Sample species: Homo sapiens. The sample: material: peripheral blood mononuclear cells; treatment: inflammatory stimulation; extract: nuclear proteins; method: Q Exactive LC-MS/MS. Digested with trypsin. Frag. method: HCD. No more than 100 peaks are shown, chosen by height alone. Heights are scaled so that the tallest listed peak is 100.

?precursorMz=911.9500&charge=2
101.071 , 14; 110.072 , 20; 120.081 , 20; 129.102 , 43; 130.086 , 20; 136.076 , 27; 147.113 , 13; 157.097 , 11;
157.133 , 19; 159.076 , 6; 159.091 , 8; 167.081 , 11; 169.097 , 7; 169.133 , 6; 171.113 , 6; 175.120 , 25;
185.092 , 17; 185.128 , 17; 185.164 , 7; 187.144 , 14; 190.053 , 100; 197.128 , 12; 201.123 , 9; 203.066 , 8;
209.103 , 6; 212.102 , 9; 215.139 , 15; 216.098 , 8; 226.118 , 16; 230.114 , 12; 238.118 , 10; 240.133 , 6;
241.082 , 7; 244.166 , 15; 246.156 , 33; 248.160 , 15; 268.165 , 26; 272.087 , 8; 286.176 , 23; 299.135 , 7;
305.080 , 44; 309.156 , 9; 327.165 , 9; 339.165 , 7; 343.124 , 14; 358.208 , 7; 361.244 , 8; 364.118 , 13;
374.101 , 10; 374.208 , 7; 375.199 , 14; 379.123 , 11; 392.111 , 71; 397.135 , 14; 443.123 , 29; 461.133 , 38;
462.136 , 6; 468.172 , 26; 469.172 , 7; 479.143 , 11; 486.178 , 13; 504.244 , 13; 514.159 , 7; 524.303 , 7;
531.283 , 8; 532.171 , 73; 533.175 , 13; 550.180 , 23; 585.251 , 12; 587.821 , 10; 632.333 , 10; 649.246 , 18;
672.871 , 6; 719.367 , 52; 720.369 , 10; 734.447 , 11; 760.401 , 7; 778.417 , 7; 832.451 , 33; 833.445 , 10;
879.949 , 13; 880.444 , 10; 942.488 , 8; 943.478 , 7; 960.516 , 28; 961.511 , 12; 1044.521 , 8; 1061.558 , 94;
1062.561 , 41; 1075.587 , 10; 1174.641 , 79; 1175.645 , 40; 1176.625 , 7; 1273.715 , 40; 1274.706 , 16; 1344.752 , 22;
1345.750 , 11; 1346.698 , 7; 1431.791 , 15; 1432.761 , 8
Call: (ac)-M(ox)DSSAVITQISKEEAR 0.99
Mods: acetylation on the N-terminus and oxidation on M1
Molecular formula: C74H127N21O30S
Backbone bonds with an ion: 15 of 15
Taxon: Homo sapiens
Fragment matches:
175.120: y(1)
246.156: y(2)
375.199: y(3)
504.244: y(4)
632.333: y(5)
719.367: y(6)
832.451: y(7)
960.516: y(8)
1061.558: y(9)
531.283: y(9)^2
1174.641: y(10)
587.821: y(10)^2
1273.715: y(11)
1344.752: y(12)
672.871: y(12)^2
1431.791: y(13)
190.053: b(1)
305.080: b(2)
392.111: b(3)
479.143: b(4)
550.180: b(5)
649.246: b(6)
942.488: y(8)-H2O
943.478: y(8)-NH3
1044.521: y(9)-NH3
241.082: b(2)-CH4SO
374.101: b(3)-H2O
461.133: b(4)-H2O
532.171: b(5)-H2O
585.251: b(6)-CH4SO
364.118: a(3)
879.949: prec-CH4SO^2
159.076: int. SA
171.113: int. AV
187.144: int. IT-CO
197.128: int. IT-H2O
201.123: int. IS
203.066: int. DS
212.102: int. TQ-H2O
215.139: int. IT
230.114: int. TQ
101.071: Q immonium
462.136: b(4)-H2O iso1
533.175: b(5)-H2O iso1
720.369: y(6) iso1
880.444: prec-CH4SO^2 iso1
961.511: y(8) iso1
1062.561: y(9) iso1
1175.645: y(10) iso1
1345.750: y(12) iso1